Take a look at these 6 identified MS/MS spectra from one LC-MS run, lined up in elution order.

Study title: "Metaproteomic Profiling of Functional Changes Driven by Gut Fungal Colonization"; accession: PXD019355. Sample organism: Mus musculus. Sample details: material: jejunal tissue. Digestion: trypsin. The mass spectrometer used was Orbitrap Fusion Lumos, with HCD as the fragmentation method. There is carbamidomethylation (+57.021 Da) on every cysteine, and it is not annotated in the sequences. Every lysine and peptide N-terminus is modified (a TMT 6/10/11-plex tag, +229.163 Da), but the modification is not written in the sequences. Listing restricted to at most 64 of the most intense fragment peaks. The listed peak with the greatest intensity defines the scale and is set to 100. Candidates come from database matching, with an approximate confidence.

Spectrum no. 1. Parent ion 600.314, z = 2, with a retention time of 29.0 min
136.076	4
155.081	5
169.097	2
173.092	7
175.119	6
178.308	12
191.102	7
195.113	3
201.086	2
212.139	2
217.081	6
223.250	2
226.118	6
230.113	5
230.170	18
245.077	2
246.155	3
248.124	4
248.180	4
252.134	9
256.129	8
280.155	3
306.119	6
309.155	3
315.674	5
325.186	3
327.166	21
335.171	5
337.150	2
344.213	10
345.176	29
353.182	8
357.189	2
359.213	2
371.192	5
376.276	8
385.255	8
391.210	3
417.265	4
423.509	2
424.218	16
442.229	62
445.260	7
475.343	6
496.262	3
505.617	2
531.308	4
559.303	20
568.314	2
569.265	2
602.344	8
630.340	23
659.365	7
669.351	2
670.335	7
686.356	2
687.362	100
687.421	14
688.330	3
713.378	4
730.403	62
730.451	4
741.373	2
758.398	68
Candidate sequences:
1. NTNAGAPPGTA [secure]
Cleavages seen: 9 of 10 | Specificity: one end was not made by the enzyme
Peaks accounted for:
136.076	4	none
155.081	5	PG internal
169.097	2	AP internal
173.092	7	y2-H2O
175.119	6	none
178.308	12	none
191.102	7	y2
195.113	3	PP internal
201.086	2	none
212.139	2	none
217.081	6	none
223.250	2	none
226.118	6	GAP internal
230.113	5	y3-H2O
230.170	18	whole tag
245.077	2	none
246.155	3	none
248.124	4	y3
248.180	4	none
252.134	9	PPG internal
256.129	8	PGT internal
280.155	3	none
306.119	6	none
309.155	3	none
315.674	5	none
325.186	3	none
327.166	21	y4-H2O
335.171	5	none
337.150	2	none
344.213	10	b1
345.176	29	y4
353.182	8	PPGT internal
357.189	2	none
359.213	2	none
371.192	5	none
376.276	8	none
385.255	8	none
391.210	3	none
417.265	4	a2
423.509	2	none
424.218	16	y5-H2O
442.229	62	y5
445.260	7	b2
475.343	6	none
496.262	3	none
505.617	2	none
531.308	4	a3
559.303	20	b3
568.314	2	none
569.265	2	none
602.344	8	a4
630.340	23	b4
659.365	7	a5
669.351	2	b5-H2O
670.335	7	b5-NH3
686.356	2	none
687.362	100	b5
687.421	14	none
688.330	3	none
713.378	4	none
730.403	62	a6
730.451	4	none
741.373	2	b6-NH3
758.398	68	b6

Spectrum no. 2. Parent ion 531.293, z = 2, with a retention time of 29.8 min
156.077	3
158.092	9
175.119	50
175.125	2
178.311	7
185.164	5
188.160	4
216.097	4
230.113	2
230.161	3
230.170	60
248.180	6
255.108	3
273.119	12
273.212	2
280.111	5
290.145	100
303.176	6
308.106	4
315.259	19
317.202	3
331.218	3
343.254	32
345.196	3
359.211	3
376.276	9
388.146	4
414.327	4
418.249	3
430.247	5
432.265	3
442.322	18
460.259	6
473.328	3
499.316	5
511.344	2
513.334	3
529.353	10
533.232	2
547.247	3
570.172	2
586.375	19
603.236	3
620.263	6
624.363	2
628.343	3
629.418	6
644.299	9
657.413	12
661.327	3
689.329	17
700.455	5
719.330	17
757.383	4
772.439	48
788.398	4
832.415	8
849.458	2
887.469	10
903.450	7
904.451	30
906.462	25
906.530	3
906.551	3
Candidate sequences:
1. IVSGADDR [secure]
Cleavages seen: 7 of 7 | Specificity: one end was not made by the enzyme
Peaks accounted for:
156.077	3	none
158.092	9	y1-NH3
175.119	50	y1
175.125	2	none
178.311	7	none
185.164	5	none
188.160	4	none
216.097	4	SGA internal
230.113	2	none
230.161	3	none
230.170	60	whole tag
248.180	6	none
255.108	3	none
273.119	12	y2-NH3
273.212	2	none
280.111	5	none
290.145	100	y2
303.176	6	none
308.106	4	none
315.259	19	a1
317.202	3	none
331.218	3	none
343.254	32	b1
345.196	3	none
359.211	3	none
376.276	9	none
388.146	4	y3-NH3
414.327	4	a2
418.249	3	none
430.247	5	none
432.265	3	none
442.322	18	b2
460.259	6	none
473.328	3	none
499.316	5	none
511.344	2	b3-H2O
513.334	3	none
529.353	10	b3
533.232	2	y5
547.247	3	none
570.172	2	none
586.375	19	b4
603.236	3	y6-NH3
620.263	6	y6
624.363	2	none
628.343	3	none
629.418	6	a5
644.299	9	none
657.413	12	b5
661.327	3	none
689.329	17	none
700.455	5	none
719.330	17	y7
757.383	4	none
772.439	48	b6
788.398	4	none
832.415	8	none
849.458	2	none
887.469	10	b7
903.450	7	none
904.451	30	none
906.462	25	none
906.530	3	none
906.551	3	none

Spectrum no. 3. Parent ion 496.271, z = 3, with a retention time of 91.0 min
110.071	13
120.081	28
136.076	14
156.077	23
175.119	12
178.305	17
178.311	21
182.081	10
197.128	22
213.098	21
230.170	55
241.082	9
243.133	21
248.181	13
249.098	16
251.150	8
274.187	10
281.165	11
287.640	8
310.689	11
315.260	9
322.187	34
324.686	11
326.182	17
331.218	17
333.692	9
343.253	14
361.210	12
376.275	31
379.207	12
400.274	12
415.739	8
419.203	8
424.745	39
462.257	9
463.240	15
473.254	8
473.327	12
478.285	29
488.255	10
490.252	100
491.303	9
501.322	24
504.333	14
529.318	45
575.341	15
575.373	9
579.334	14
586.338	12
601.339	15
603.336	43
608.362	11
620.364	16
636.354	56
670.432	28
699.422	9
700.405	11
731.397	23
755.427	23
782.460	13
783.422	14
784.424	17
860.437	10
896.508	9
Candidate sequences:
1. TFTGFLQHLGH [secure]
Cleavages seen: 10 of 10 | Specificity: one end was not made by the enzyme
Peaks accounted for:
110.071	13	imm(H)
120.081	28	imm(F)
136.076	14	none
156.077	23	y1
175.119	12	none
178.305	17	none
178.311	21	none
182.081	10	none
197.128	22	none
213.098	21	y2
230.170	55	whole tag
241.082	9	none
243.133	21	none
248.181	13	none
249.098	16	none
251.150	8	none
274.187	10	none
281.165	11	none
287.640	8	y5-NH3 2+
310.689	11	none
315.260	9	none
322.187	34	none
324.686	11	none
326.182	17	y3
331.218	17	b1
333.692	9	none
343.253	14	none
361.210	12	none
376.275	31	none
379.207	12	LQH internal
400.274	12	none
415.739	8	none
419.203	8	none
424.745	39	none
462.257	9	none
463.240	15	y4
473.254	8	none
473.327	12	none
478.285	29	b2
488.255	10	none
490.252	100	none
491.303	9	none
501.322	24	none
504.333	14	none
529.318	45	none
575.341	15	none
575.373	9	none
579.334	14	b3
586.338	12	none
601.339	15	none
603.336	43	none
608.362	11	a4
620.364	16	none
636.354	56	b4
670.432	28	none
699.422	9	none
700.405	11	none
731.397	23	none
755.427	23	a5
782.460	13	none
783.422	14	b5
784.424	17	none
860.437	10	none
896.508	9	b6

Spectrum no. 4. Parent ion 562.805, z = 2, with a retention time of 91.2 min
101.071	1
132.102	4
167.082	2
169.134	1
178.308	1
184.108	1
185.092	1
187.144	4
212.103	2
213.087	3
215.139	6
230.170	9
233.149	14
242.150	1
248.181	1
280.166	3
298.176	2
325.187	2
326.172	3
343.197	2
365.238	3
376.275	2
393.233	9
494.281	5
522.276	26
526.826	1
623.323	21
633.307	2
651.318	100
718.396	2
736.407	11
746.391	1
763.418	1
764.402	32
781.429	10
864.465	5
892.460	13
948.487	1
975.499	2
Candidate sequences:
1. YEELQTL [secure]
Cleavages seen: 6 of 6 | Specificity: one end was not made by the enzyme
Peaks accounted for:
101.071	1	imm(Q)
132.102	4	y1
167.082	2	none
169.134	1	none
178.308	1	none
184.108	1	none
185.092	1	none
187.144	4	none
212.103	2	none
213.087	3	none
215.139	6	y2-H2O
230.170	9	whole tag
233.149	14	y2
242.150	1	LQ internal
248.181	1	none
280.166	3	none
298.176	2	none
325.187	2	none
326.172	3	none
343.197	2	y3-H2O
365.238	3	a1
376.275	2	none
393.233	9	b1
494.281	5	a2
522.276	26	b2
526.826	1	none
623.323	21	a3
633.307	2	b3-H2O
651.318	100	b3
718.396	2	none
736.407	11	a4
746.391	1	b4-H2O
763.418	1	none
764.402	32	b4
781.429	10	none
864.465	5	a5
892.460	13	b5
948.487	1	none
975.499	2	b6-H2O

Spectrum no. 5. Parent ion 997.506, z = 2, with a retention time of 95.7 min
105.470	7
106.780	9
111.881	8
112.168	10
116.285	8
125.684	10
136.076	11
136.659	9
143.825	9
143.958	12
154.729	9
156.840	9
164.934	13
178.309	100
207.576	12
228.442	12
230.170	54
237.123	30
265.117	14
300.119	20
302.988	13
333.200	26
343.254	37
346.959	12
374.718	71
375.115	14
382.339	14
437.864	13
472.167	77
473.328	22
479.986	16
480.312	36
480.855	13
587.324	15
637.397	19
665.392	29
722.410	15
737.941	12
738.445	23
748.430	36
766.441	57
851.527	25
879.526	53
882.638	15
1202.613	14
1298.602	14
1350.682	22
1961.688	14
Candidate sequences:
1. IHGQTIPSDGDIFTYT [probable]
Cleavages seen: 6 of 15 | Specificity: one end was not made by the enzyme
Peaks accounted for:
105.470	7	none
106.780	9	none
111.881	8	none
112.168	10	none
116.285	8	none
125.684	10	none
136.076	11	imm(Y)
136.659	9	none
143.825	9	none
143.958	12	none
154.729	9	none
156.840	9	none
164.934	13	none
178.309	100	none
207.576	12	none
228.442	12	none
230.170	54	whole tag
237.123	30	none
265.117	14	y2-H2O
300.119	20	PSD internal
302.988	13	none
333.200	26	none
343.254	37	b1
346.959	12	none
374.718	71	none
375.115	14	SDGD internal
382.339	14	none
437.864	13	none
472.167	77	PSDGD internal
473.328	22	none
479.986	16	none
480.312	36	b2
480.855	13	none
587.324	15	none
637.397	19	a4
665.392	29	b4
722.410	15	none
737.941	12	none
738.445	23	a5
748.430	36	b5-H2O
766.441	57	b5
851.527	25	a6
879.526	53	b6
882.638	15	none
1202.613	14	none
1298.602	14	none
1350.682	22	b11
1961.688	14	none

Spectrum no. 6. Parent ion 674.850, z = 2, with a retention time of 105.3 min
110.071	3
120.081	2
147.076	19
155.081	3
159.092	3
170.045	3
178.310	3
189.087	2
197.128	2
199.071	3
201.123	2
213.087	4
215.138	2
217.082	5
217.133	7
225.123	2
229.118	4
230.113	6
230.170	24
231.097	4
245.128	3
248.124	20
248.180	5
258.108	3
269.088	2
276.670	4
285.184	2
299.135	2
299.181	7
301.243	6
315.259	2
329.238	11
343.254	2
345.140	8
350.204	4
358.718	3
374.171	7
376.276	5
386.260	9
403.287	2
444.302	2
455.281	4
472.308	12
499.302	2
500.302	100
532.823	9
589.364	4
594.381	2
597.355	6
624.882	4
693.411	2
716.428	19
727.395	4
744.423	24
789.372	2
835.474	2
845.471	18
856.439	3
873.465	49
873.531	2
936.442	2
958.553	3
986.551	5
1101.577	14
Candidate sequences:
1. VGNPFELDTQ [secure]
Cleavages seen: 9 of 9 | Specificity: one end was not made by the enzyme
Peaks accounted for:
110.071	3	none
120.081	2	imm(F)
147.076	19	y1
155.081	3	none
159.092	3	none
170.045	3	none
178.310	3	none
189.087	2	DT-CO internal
197.128	2	none
199.071	3	DT-H2O internal
201.123	2	LD-CO internal
213.087	4	none
215.138	2	none
217.082	5	DT internal
217.133	7	PF-CO internal
225.123	2	none
229.118	4	LD internal
230.113	6	y2-H2O
230.170	24	whole tag
231.097	4	y2-NH3
245.128	3	PF internal
248.124	20	y2
248.180	5	none
258.108	3	none
269.088	2	none
276.670	4	none
285.184	2	none
299.135	2	none
299.181	7	none
301.243	6	a1
315.259	2	none
329.238	11	b1
343.254	2	none
345.140	8	y3-H2O
350.204	4	none
358.718	3	none
374.171	7	PFE internal
376.276	5	none
386.260	9	b2
403.287	2	none
444.302	2	none
455.281	4	none
472.308	12	a3
499.302	2	none
500.302	100	b3
532.823	9	none
589.364	4	none
594.381	2	none
597.355	6	b4
624.882	4	none
693.411	2	none
716.428	19	a5
727.395	4	b5-NH3
744.423	24	b5
789.372	2	none
835.474	2	none
845.471	18	a6
856.439	3	b6-NH3
873.465	49	b6
873.531	2	none
936.442	2	none
958.553	3	a7
986.551	5	b7
1101.577	14	b8